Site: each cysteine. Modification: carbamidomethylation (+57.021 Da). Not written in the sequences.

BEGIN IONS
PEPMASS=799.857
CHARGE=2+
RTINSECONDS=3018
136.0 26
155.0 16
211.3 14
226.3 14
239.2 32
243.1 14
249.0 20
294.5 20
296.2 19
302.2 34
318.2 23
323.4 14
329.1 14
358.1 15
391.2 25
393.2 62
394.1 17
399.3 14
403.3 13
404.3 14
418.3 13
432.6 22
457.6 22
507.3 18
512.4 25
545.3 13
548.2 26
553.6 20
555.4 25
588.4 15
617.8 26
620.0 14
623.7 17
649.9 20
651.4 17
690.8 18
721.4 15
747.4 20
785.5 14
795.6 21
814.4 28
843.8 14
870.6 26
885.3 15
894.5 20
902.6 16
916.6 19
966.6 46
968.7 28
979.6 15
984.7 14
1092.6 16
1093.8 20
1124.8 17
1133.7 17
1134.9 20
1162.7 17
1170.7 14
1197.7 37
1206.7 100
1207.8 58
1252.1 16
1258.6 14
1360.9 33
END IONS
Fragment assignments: 239.2: y2 | 296.2: y3 | 393.2: y4 | 507.3: y5 | 651.4: b5 | 979.6: b9 | 1092.6: b10 | 1206.7: b11 | 1207.8: b11 M+1 | 1360.9: b13
Top candidate: YDDTRPGSSINPGYG
Reliability: confident, 99%
Modified residues: none | Chemical formula: C68H99N19O26 | Theoretical neutral mass: 1597.7009 Da | Cleavages seen: 6 of 14 | Precursor neutral mass: 1597.699 Da | Cleavage: one end was not made by the enzyme

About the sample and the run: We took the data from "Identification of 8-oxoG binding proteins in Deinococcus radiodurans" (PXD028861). The sample derives from Deinococcus radiodurans R1 = ATCC 13939 = DSM 20539. Recorded for this sample: strain: R1 (ATCC 13939); material: whole-cell lysate; genotype: wild type; treatment: 8-oxoG-modified RNA bait; medium: TGY; time: harvested at OD600 0.8; extract: RNA affinity pull-down eluate. Digestion enzyme: trypsin. Ion dissociation was performed by HCD. Expect fragment mass errors of up to 0.5 m/z.